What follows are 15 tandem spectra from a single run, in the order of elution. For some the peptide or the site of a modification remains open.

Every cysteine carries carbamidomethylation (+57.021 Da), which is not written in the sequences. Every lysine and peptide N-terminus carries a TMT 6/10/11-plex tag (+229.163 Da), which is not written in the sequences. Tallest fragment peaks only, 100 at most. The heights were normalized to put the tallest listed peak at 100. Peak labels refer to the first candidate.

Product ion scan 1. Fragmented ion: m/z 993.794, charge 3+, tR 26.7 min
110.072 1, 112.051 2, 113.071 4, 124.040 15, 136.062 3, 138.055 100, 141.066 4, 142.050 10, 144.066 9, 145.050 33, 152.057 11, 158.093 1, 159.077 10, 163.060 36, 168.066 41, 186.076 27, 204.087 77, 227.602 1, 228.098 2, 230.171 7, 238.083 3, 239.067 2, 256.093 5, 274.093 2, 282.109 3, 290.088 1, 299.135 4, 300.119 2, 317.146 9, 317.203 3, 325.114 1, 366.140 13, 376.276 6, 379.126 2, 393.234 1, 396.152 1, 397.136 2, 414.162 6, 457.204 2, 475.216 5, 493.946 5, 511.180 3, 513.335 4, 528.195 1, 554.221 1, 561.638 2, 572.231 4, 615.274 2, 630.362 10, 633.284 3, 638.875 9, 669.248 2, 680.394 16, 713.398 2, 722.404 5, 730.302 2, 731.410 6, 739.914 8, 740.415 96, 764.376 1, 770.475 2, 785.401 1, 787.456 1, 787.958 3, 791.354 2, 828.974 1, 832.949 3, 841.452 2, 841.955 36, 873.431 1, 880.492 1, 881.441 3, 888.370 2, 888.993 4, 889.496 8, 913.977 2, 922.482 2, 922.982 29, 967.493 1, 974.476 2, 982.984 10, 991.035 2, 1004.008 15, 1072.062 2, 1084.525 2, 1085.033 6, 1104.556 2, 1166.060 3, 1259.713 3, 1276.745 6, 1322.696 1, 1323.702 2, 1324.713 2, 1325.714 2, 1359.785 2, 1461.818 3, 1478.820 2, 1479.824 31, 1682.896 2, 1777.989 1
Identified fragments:
y1 +K: 376.276
y2 +H: 513.335
y5 +GSL: 770.475
b1 +Y: 393.234
oxonium HexNAc fragment: 138.055
oxonium HexNAc fragment: 144.066
oxonium HexNAc-2H2O: 168.066
oxonium HexNAc-H2O: 186.076
oxonium HexNAc: 204.087
oxonium HexHexNAc: 366.140
Y1³⁺: 493.946
oxonium Hex2HexNAc: 528.195
Y2³⁺: 561.638
Y0²⁺: 638.875
Y1²⁺: 740.415
Y2²⁺: 841.955
Y3²⁺: 922.982
Y4²⁺: 1004.008
Y5²⁺: 1085.033
Y0: 1276.745
Y1: 1479.824
Y2: 1682.896
imm. H: 110.072
whole tag: 230.171
Candidates:
#1 YNGSLHK, glycosylated (about 1703 Da of glycan, composition uncertain) (0.90)

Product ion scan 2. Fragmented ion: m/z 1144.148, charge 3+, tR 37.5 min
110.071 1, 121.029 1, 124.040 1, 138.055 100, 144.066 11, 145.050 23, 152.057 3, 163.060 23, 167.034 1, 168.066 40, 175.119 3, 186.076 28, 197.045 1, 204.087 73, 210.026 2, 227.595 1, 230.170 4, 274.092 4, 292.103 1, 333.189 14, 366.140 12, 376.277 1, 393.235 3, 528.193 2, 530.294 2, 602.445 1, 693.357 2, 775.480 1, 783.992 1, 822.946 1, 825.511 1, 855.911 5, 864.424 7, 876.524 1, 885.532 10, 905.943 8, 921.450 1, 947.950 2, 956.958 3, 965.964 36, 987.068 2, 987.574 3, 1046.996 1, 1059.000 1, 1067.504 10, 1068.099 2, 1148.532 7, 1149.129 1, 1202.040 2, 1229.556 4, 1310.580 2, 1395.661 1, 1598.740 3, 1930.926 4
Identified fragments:
y1 +R: 175.119
y3 +GT: 333.189
y8: 921.450
b1 +Y: 393.235
b2 +H: 530.294
b3 +Y: 693.357
b9: 1395.661
oxonium HexNAc fragment: 138.055
oxonium HexNAc fragment: 144.066
oxonium HexNAc-2H2O: 168.066
oxonium HexNAc-H2O: 186.076
oxonium HexNAc: 204.087
oxonium HexHexNAc: 366.140
oxonium Hex2HexNAc: 528.193
Y0²⁺: 864.424
Y1²⁺: 965.964
Y2²⁺: 1067.504
Y3²⁺: 1148.532
Y4²⁺: 1229.556
Y5²⁺: 1310.580
Y1: 1930.926
imm. H: 110.071
whole tag: 230.170
Candidates:
#1 YHYNCSLLDGTR with an N-glycan of about 1703 Da, composition not settled (0.90)

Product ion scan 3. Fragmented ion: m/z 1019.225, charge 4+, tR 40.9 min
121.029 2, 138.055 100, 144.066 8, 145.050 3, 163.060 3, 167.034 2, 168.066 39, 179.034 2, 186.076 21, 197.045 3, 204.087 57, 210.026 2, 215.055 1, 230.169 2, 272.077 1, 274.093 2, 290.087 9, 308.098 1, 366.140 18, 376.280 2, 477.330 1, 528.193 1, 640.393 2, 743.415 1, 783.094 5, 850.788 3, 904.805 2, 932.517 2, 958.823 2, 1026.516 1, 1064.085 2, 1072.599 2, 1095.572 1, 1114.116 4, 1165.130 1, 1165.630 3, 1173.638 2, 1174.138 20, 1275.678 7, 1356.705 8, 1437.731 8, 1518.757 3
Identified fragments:
y1 +K: 376.280
y2 +T: 477.330
y3 +Y: 640.393
oxonium HexNAc fragment: 138.055
oxonium HexNAc fragment: 144.066
oxonium HexNAc-2H2O: 168.066
oxonium HexNAc-H2O: 186.076
oxonium HexNAc: 204.087
oxonium NeuGc-H2O: 290.087
oxonium NeuGc: 308.098
oxonium HexHexNAc: 366.140
oxonium Hex2HexNAc: 528.193
Y1³⁺: 783.094
Y2³⁺: 850.788
Y3³⁺: 904.805
Y4³⁺: 958.823
Y0²⁺: 1072.599
Y1²⁺: 1174.138
Y2²⁺: 1275.678
Y3²⁺: 1356.705
Y4²⁺: 1437.731
Y5²⁺: 1518.757
whole tag: 230.169
Candidates:
#1 TIEQERNASFVYTK carrying about 1930 Da of N-glycan of unsettled composition (0.90)

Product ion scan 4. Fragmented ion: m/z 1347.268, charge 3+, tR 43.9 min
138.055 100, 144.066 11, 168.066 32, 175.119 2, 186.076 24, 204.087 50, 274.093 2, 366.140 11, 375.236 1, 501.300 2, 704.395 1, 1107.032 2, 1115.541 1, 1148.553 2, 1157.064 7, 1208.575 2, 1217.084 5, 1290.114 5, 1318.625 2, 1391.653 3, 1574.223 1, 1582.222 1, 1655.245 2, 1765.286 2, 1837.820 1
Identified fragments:
y1 +R: 175.119
y3 +LS: 375.236
y6 +VTE: 704.395
b2 +RD: 501.300
b14-H2O: 1837.820
oxonium HexNAc fragment: 138.055
oxonium HexNAc fragment: 144.066
oxonium HexNAc-2H2O: 168.066
oxonium HexNAc-H2O: 186.076
oxonium HexNAc: 204.087
oxonium HexHexNAc: 366.140
Y0²⁺: 1115.541
Y1²⁺: 1217.084
Y1+Fuc²⁺: 1290.114
Y2²⁺: 1318.625
Y2+Fuc²⁺: 1391.653
Candidates:
#1 RDAMVGNYTCEVTELSR plus an N-glycan near 1810 Da; its composition is open (0.90)

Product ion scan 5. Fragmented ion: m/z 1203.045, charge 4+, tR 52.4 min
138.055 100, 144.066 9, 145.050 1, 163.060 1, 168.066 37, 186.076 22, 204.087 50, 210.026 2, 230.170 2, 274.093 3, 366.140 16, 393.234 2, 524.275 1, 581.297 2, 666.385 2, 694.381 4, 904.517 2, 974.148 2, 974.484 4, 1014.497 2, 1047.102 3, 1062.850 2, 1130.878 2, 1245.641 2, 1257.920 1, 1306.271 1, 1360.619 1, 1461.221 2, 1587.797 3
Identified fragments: -
Candidates: unassigned

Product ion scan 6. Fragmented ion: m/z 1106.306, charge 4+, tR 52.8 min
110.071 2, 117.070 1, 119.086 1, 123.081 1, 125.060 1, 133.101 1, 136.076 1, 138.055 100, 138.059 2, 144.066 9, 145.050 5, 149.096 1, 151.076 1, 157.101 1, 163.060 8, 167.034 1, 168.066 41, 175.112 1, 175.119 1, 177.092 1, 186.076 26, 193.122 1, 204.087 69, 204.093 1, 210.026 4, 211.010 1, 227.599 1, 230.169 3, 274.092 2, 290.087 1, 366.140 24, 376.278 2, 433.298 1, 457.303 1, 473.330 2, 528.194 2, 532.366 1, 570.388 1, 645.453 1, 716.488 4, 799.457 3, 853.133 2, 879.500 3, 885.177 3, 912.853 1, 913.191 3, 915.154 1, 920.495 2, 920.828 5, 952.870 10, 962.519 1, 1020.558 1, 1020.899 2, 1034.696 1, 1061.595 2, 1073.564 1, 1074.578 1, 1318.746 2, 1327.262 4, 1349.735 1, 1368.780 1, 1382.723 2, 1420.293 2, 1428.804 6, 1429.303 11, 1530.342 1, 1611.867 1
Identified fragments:
y1 +K: 376.278
y5: 1034.696
b2 +NL: 457.303
b3 +I: 570.388
b5 +ND: 799.457
b6 +Y: 962.519
b7 +V: 1061.595
oxonium HexNAc fragment: 138.055
oxonium HexNAc fragment: 144.066
oxonium HexNAc-2H2O: 168.066
oxonium HexNAc-H2O: 186.076
oxonium HexNAc: 204.087
oxonium HexHexNAc: 366.140
oxonium Hex2HexNAc: 528.194
Y0³⁺: 885.177
Y1³⁺: 952.870
Y2³⁺: 1020.558
Y3³⁺: 1074.578
Y0²⁺: 1327.262
Y1²⁺: 1428.804
Y2²⁺: 1530.342
imm. Y: 136.076
Y2³⁺ 13C: 1020.899
Y1²⁺ 13C: 1429.303
Candidates:
#1 NLINDYVSNQTQGMIKK carrying about 1769 Da of N-glycan of unsettled composition (0.90)

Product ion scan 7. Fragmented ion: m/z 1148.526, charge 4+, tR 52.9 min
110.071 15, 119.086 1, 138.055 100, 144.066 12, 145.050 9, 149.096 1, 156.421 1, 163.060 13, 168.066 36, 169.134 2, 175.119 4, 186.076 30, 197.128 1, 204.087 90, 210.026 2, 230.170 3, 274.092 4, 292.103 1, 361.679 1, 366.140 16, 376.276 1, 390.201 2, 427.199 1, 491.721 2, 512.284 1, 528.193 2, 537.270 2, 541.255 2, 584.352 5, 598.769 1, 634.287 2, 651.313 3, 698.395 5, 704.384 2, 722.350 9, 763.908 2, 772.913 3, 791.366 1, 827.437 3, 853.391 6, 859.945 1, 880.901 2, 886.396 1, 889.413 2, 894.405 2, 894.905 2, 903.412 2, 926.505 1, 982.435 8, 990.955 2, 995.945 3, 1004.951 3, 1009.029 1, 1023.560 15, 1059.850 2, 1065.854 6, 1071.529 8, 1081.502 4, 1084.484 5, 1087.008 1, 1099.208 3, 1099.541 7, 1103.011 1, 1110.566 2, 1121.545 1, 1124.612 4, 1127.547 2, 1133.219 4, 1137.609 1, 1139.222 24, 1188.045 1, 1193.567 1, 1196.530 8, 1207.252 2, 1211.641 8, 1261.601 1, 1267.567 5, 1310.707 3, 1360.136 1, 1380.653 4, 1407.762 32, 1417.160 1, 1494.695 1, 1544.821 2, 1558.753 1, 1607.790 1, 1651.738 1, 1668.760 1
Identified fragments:
y1 +R: 175.119
y5: 584.352
y6 +N: 698.395
y7 +E: 827.437
y8 +V: 926.505
y9 +P: 1023.560
y9²⁺: 512.284
y10 +T: 1124.612
y11 +S: 1211.641
y12 +V: 1310.707
y13 +P: 1407.762
y13²⁺: 704.384
y14 +H: 1544.821
y14²⁺: 772.913
y16²⁺ +SS: 859.945
y19²⁺ +ALN: 1009.029
b1 +C: 390.201
b2 +F: 537.270
b3 +N: 651.313
b4 +A: 722.350
b5 +M: 853.391
b6 +E: 982.435
b7 +V: 1081.502
b8 +D: 1196.530
b9 +A: 1267.567
b10 +L: 1380.653
b11 +N: 1494.695
b13 +SS: 1668.760
b14²⁺ +H: 903.412
b20²⁺: 1193.567
y14-H2O²⁺: 763.908
b3-NH3: 634.287
b13-NH3: 1651.738
b14-H2O²⁺: 894.405
b14-NH3²⁺: 894.905
b18-NH3²⁺: 1087.008
oxonium HexNAc fragment: 138.055
oxonium HexNAc fragment: 144.066
oxonium HexNAc-2H2O: 168.066
oxonium HexNAc-H2O: 186.076
oxonium HexNAc: 204.087
oxonium HexHexNAc: 366.140
oxonium Hex2HexNAc: 528.193
Y0³⁺: 1071.529
Y1³⁺: 1139.222
int. PV-CO: 169.134
int. PV: 197.128
imm. H: 110.071
whole tag: 230.170
Candidates:
#1 CFNAMEVDALNSSHPVSTPVENPAQIR carrying about 1379 Da of N-glycan of unsettled composition (0.90)

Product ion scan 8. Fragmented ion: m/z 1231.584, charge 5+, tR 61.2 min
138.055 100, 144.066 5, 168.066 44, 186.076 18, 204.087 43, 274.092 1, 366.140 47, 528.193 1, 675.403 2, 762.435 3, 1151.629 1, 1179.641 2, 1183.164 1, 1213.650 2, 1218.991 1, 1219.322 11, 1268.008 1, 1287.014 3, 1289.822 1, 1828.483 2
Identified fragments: -
Candidates: unassigned

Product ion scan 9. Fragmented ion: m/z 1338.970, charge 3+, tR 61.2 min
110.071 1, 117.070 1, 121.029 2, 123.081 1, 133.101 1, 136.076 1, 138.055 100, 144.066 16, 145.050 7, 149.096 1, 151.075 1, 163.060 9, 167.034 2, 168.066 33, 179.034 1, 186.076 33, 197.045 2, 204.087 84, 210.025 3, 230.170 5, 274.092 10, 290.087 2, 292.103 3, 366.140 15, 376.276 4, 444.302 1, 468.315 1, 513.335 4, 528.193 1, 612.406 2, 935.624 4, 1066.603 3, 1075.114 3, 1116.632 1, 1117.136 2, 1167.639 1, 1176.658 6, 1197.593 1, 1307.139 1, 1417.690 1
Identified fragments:
y1 +K: 376.276
y2 +H: 513.335
y3 +V: 612.406
y6 +PLL: 935.624
y6²⁺: 468.315
b2 +TI: 444.302
oxonium HexNAc fragment: 138.055
oxonium HexNAc fragment: 144.066
oxonium HexNAc-2H2O: 168.066
oxonium HexNAc-H2O: 186.076
oxonium HexNAc: 204.087
oxonium HexHexNAc: 366.140
oxonium Hex2HexNAc: 528.193
Y0²⁺: 1075.114
Y1²⁺: 1176.658
imm. H: 110.071
imm. Y: 136.076
whole tag: 230.170
Candidates:
#1 TIYNWSGYPLLVHK with an N-glycan of about 1865 Da, composition not settled, taking the precursor as the M+1 isotope peak (0.90)

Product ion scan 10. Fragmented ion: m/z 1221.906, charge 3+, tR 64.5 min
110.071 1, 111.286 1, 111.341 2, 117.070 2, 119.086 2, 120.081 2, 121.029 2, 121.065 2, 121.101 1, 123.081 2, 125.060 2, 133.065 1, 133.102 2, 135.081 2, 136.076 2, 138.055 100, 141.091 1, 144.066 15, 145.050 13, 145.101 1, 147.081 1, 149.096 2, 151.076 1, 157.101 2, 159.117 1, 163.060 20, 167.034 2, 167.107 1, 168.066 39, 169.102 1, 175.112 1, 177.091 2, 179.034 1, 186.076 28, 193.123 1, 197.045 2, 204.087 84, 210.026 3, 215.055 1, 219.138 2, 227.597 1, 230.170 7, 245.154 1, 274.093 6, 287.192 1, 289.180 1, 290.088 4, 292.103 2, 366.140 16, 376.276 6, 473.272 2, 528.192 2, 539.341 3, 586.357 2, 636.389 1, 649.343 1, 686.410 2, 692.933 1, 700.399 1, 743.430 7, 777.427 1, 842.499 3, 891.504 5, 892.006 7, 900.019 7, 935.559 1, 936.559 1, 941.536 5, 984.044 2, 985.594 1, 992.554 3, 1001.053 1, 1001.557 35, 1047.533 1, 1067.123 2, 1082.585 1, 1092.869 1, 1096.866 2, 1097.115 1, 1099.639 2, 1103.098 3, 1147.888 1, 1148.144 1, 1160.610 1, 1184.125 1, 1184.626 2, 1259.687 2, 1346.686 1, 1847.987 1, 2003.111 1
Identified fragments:
y1 +K: 376.276
y2 +Y: 539.341
y3 +F: 686.410
y4 +G: 743.430
y5 +V: 842.499
y8 +GSL: 1099.639
b1 +G: 287.192
b2 +W: 473.272
b3 +L: 586.357
b4 +N: 700.399
oxonium HexNAc fragment: 138.055
oxonium HexNAc fragment: 144.066
oxonium HexNAc-2H2O: 168.066
oxonium HexNAc-H2O: 186.076
oxonium HexNAc: 204.087
oxonium HexHexNAc: 366.140
oxonium Hex2HexNAc: 528.192
Y0²⁺: 900.019
Y1²⁺: 1001.557
Y2²⁺: 1103.098
Y3²⁺: 1184.125
imm. F: 120.081
imm. Y: 136.076
whole tag: 230.170
Y3²⁺ 13C: 1184.626
Candidates:
#1 GWLNGSLVGFYK, glycosylated (about 1865 Da of glycan, composition uncertain) (0.90)

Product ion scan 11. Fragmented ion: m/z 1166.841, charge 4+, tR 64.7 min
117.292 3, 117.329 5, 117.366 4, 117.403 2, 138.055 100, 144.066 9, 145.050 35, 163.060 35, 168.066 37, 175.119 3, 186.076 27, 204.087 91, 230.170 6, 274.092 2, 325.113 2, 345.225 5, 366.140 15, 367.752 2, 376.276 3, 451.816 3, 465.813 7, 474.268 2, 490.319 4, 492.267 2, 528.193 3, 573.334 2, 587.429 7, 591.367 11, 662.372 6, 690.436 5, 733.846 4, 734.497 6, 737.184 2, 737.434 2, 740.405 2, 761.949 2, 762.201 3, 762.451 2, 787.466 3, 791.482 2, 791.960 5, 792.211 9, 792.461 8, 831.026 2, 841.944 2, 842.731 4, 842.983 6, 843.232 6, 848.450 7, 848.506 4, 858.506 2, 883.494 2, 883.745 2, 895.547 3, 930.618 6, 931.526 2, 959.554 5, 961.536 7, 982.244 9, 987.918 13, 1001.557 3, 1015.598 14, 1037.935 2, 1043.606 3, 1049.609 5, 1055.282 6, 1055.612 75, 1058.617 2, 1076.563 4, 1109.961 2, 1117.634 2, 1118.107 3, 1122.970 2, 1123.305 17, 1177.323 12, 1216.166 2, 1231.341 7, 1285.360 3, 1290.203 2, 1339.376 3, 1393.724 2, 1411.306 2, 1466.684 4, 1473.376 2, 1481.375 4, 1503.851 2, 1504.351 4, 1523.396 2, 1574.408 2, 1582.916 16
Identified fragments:
y1 +R: 175.119
y3 +LG: 345.225
y4 +E: 474.268
y5 +V: 573.334
y7 +TL: 787.466
y8 +A: 858.506
y9 +T: 959.554
y10 +V: 1058.617
b1 +K: 587.429
b2 +F: 734.497
b2²⁺: 367.752
b4 +PV: 930.618
b4²⁺: 465.813
oxonium HexNAc fragment: 138.055
oxonium HexNAc fragment: 144.066
oxonium HexNAc-2H2O: 168.066
oxonium HexNAc-H2O: 186.076
oxonium HexNAc: 204.087
oxonium HexHexNAc: 366.140
oxonium Hex2HexNAc: 528.193
Y1³⁺: 1055.282
Y2³⁺: 1122.970
whole tag: 230.170
Y1³⁺ 13C: 1055.612
Y2³⁺ 13C: 1123.305
Candidates:
#1 KFPVPFQKEN(HexNAc2Hex8)VTATLVELGR with an M+1 precursor (0.90)
Modified residues: an N-glycan of composition HexNAc2Hex8 on N10; Bond coverage: 11 of 19; Order not fixed by the main ion series: P3-V4, P5-N10, T14-L15, L18-G19

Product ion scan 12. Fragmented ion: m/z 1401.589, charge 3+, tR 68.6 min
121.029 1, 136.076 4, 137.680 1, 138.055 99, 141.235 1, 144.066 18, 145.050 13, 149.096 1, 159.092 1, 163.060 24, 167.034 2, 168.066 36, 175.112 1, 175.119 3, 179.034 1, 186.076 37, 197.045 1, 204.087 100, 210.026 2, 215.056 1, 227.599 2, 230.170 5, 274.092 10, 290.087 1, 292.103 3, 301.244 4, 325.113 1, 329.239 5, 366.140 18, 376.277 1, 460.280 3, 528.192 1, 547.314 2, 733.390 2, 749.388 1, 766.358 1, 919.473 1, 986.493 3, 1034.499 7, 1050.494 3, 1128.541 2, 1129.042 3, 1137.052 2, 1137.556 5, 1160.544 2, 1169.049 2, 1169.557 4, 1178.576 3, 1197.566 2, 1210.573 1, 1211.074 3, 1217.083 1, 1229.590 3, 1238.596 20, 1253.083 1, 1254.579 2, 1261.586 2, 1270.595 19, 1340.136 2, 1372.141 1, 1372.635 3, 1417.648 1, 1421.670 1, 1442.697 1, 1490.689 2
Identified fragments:
y1 +R: 175.119
b1 +V: 329.239
b2 +M: 460.280
b3 +S: 547.314
b4 +W: 733.390
b5 +W: 919.473
b6 +D: 1034.499
b7 +Y: 1197.566
b8 +G: 1254.579
b9 +Y: 1417.648
a1: 301.244
oxonium HexNAc fragment: 138.055
oxonium HexNAc fragment: 144.066
oxonium HexNAc-2H2O: 168.066
oxonium HexNAc-H2O: 186.076
oxonium HexNAc: 204.087
oxonium HexHexNAc: 366.140
oxonium Hex2HexNAc: 528.192
Y0²⁺: 1169.049
Y1²⁺: 1270.595
Y2²⁺: 1372.141
imm. Y: 136.076
imm. W: 159.092
whole tag: 230.170
Y0²⁺ 13C: 1169.557
Y2²⁺ 13C: 1372.635
Candidates:
#1 VMSWWDYGYQITAM(ox)ANR carrying about 1865 Da of N-glycan of unsettled composition, taking the precursor as the M+1 isotope peak (0.90)

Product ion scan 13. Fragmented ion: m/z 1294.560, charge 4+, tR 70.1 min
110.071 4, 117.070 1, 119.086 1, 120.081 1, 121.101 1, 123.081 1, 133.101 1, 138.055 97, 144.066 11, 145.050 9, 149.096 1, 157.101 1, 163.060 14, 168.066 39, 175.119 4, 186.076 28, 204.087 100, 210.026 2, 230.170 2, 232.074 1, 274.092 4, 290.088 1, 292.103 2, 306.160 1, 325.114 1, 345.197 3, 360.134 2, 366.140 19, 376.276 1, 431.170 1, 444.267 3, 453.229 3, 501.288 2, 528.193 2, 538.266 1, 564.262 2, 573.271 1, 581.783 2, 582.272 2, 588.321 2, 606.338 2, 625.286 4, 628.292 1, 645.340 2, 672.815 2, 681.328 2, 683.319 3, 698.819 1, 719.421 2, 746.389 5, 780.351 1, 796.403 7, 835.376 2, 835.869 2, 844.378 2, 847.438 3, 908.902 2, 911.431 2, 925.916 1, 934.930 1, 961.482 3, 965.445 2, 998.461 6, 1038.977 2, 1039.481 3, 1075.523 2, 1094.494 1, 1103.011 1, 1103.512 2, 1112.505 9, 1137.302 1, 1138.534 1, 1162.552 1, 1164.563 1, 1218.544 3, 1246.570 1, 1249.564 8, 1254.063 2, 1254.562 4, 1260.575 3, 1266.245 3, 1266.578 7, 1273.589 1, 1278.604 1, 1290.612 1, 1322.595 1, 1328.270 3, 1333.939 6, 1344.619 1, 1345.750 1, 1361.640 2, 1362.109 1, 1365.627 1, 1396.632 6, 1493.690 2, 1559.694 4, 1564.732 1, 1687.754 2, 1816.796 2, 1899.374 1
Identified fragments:
y1 +R: 175.119
y2 +M: 306.160
y3 +F: 453.229
y4 +E: 582.272
y5 +T: 683.319
y6 +L: 796.403
y7 +D: 911.431
y8 +S: 998.461
y9 +N: 1112.505
y10 +H: 1249.564
y10²⁺: 625.286
y11 +F: 1396.632
y11²⁺: 698.819
y12 +Y: 1559.694
y12²⁺: 780.351
y13 +Q: 1687.754
y13²⁺: 844.378
y14 +E: 1816.796
y14²⁺: 908.902
y15²⁺ +L: 965.445
y16²⁺ +F: 1038.977
y17²⁺ +Q: 1103.011
y18²⁺ +A: 1138.534
y19²⁺ +C: 1218.544
y20²⁺ +A: 1254.063
b1 +D: 345.197
b2 +V: 444.267
b3 +G: 501.288
b4 +S: 588.321
b5 +G: 645.340
b6 +T: 746.389
b7 +T: 847.438
b8 +N: 961.482
b9 +N: 1075.523
b10 +S: 1162.552
b11 +Q: 1290.612
b12 +A: 1361.640
y4-H2O: 564.262
y9-H2O: 1094.494
y13-H2O²⁺: 835.376
y13-NH3²⁺: 835.869
b11-NH3: 1273.589
b12-NH3: 1344.619
oxonium HexNAc fragment: 138.055
oxonium HexNAc fragment: 144.066
oxonium HexNAc-2H2O: 168.066
oxonium HexNAc-H2O: 186.076
oxonium HexNAc: 204.087
oxonium HexHexNAc: 366.140
oxonium Hex2HexNAc: 528.193
Y0³⁺: 1266.245
Y1³⁺: 1333.939
int. AC: 232.074
int. QAC: 360.134
int. QACA: 431.170
imm. H: 110.071
imm. F: 120.081
whole tag: 230.170
y16²⁺ 13C: 1039.481
y17²⁺ 13C: 1103.512
y20²⁺ 13C: 1254.562
Y0³⁺ 13C: 1266.578
Candidates:
#1 DVGSGTTNNSQACAQFLEQYFHNSDLTEFMR with an N-glycan of about 1379 Da, composition not settled (0.90)

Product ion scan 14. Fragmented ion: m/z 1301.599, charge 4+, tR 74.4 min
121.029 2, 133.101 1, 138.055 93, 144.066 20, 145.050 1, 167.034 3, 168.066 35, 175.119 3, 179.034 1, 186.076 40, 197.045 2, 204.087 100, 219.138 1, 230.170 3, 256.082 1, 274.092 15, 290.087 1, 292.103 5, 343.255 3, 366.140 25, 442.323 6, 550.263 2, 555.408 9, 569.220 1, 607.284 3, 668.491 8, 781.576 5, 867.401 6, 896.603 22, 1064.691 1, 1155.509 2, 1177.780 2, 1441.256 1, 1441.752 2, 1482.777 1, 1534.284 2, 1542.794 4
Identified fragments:
y1 +R: 175.119
y4 +PYD: 550.263
y5 +G: 607.284
y7 +PY: 867.401
y10 +SSN: 1155.509
b1 +L: 343.255
b2 +V: 442.323
b3 +I: 555.408
b4 +I: 668.491
b5 +L: 781.576
b6 +D: 896.603
b8 +PA: 1064.691
b9 +I: 1177.780
oxonium HexNAc fragment: 138.055
oxonium HexNAc fragment: 144.066
oxonium HexNAc-2H2O: 168.066
oxonium HexNAc-H2O: 186.076
oxonium HexNAc: 204.087
oxonium HexHexNAc: 366.140
Y0²⁺: 1441.256
Y1²⁺: 1542.794
whole tag: 230.170
Y0²⁺ 13C: 1441.752
Candidates:
#1 LVIILDPAISNNSFSSNPYGPYDR, glycosylated (about 2321 Da of glycan, composition uncertain), taking the precursor as the M+1 isotope peak (0.90)

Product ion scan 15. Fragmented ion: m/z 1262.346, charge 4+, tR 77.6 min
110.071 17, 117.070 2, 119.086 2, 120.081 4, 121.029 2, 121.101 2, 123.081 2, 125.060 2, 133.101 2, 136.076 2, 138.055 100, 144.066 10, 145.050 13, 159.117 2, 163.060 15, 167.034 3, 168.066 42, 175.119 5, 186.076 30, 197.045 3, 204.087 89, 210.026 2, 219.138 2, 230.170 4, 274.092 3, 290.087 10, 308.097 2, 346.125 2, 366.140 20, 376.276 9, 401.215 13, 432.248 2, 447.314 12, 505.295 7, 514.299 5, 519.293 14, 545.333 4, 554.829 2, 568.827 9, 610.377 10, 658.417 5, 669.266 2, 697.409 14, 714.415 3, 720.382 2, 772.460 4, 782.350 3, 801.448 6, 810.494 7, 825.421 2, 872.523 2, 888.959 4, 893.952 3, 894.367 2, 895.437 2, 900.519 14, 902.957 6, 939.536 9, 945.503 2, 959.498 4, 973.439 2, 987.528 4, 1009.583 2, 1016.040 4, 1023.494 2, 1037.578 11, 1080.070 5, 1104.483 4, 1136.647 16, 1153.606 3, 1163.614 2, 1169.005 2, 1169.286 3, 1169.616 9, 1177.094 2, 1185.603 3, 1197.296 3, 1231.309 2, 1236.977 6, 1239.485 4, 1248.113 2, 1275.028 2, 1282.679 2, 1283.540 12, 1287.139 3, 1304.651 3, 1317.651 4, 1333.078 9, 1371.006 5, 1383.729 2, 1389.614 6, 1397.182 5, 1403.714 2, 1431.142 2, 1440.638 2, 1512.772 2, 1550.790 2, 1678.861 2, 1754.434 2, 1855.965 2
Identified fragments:
y1 +R: 175.119
y3 +PE: 401.215
y4 +L: 514.299
y6 +SL: 714.415
y7 +S: 801.448
y8 +W: 987.528
y20²⁺: 1185.603
b2 +AM: 432.248
b3 +L: 545.333
b4 +L: 658.417
b5 +N: 772.460
b6 +Q: 900.519
b7 +H: 1037.578
b7²⁺: 519.293
b8 +V: 1136.647
b8²⁺: 568.827
b14²⁺: 902.957
b15²⁺ +L: 959.498
b16²⁺ +L: 1016.040
b17²⁺ +Q: 1080.070
b17³⁺: 720.382
b18²⁺ +F: 1153.606
y20-NH3²⁺: 1177.094
b13-H2O²⁺: 825.421
b14-H2O²⁺: 893.952
a6: 872.523
a7: 1009.583
oxonium HexNAc fragment: 138.055
oxonium HexNAc fragment: 144.066
oxonium HexNAc-2H2O: 168.066
oxonium HexNAc-H2O: 186.076
oxonium HexNAc: 204.087
oxonium HexHexNAc: 366.140
Y0³⁺: 1169.286
Y1³⁺: 1236.977
int. PMESSH: 669.266
imm. H: 110.071
imm. F: 120.081
whole tag: 230.170
Y0³⁺ 13C: 1169.616
Candidates:
#1 AMLLNQHVPMESSHLLQFVNWSSLLPER, glycosylated (about 1541 Da of glycan, composition uncertain) (0.90)

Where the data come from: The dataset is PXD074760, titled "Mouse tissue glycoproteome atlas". Taxonomy: Mus musculus. RIPA lysis, acetone precipitation, reduction/alkylation, trypsin digestion, TMT11plex labelling per tissue (5 male, 5 female, pooled reference), ZIC-HILIC glycopeptide enrichment; nanoLC on Aurora column, Orbitrap Exploris 240, positive DDA, stepped HCD for glycopeptides. Sample details: strain: C57BL/6N; material: small intestine; extract: glycopeptide enriched (ZIC-HILIC); sex: 5 male and 5 female mice plus pooled reference in one TMT set. The proteins were cleaved with trypsin. Setup: Orbitrap Exploris 240, HCD.